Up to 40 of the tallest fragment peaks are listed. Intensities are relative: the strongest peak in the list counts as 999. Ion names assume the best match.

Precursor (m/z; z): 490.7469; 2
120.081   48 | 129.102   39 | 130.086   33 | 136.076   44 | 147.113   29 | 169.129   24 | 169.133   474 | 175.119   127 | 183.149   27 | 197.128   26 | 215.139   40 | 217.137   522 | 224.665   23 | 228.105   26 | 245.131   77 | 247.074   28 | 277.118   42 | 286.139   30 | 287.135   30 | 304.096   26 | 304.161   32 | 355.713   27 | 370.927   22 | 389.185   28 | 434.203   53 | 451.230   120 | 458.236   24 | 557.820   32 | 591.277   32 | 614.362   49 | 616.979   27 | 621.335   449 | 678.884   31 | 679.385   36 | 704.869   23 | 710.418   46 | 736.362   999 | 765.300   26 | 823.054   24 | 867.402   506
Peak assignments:
175.12	y1
304.16	y2
451.23	y3
621.34	y5
736.36	y6
867.40	y7
434.20	y7 2+
245.13	b2
287.14	y2-NH3
217.14	a2
247.07	MD internal
277.12	FE internal
286.14	DGL internal
304.10	MDG internal
120.08	Imm-F
Call: IMDGLFER
Chance of being right: 0.99
Other possibilities: none in contention
Elemental formula: C43H69N11O13S
Theoretical neutral mass: 979.4797 Da
Precursor mass error: -0.5 ppm
Explained intensity: 72%
Cleavages seen: 6 of 7
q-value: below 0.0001

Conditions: This sample is of Chlamydomonas reinhardtii origin. The sample: material: soluble secretome of mating gametes; extract: SDS-PAGE gel slice, tryptic digest. Digest: trypsin. The instrument was Orbitrap Fusion.